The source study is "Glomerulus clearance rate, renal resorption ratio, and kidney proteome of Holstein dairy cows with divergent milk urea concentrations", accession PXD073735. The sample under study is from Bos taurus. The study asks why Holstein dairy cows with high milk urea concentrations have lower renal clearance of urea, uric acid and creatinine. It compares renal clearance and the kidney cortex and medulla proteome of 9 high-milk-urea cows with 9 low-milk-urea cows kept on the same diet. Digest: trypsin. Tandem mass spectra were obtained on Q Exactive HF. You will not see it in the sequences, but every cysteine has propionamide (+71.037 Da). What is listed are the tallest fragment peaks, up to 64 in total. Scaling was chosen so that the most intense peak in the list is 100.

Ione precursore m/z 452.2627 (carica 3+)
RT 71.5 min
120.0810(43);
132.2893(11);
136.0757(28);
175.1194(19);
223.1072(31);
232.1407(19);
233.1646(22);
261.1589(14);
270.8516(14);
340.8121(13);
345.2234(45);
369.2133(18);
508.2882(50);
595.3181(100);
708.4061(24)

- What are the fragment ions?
  595.3181 y5
508.2882 y4
345.2234 y3
120.0810 imm F
136.0757 imm Y
708.4061 y6
233.1646 a2
232.1407 y2
175.1194 y1
261.1589 b2

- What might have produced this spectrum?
  1. FITTLAISYLGR, 99%

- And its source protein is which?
  Solute carrier family 22 member 8 (SLC22A8, F1MII8), residues 372 to 383; number of other genes with the same peptide: 1.

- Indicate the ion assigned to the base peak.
  m/z 595.3181 = y5; the last 5 residues (SYLGR), charge 1+.

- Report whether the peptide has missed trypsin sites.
  Zero.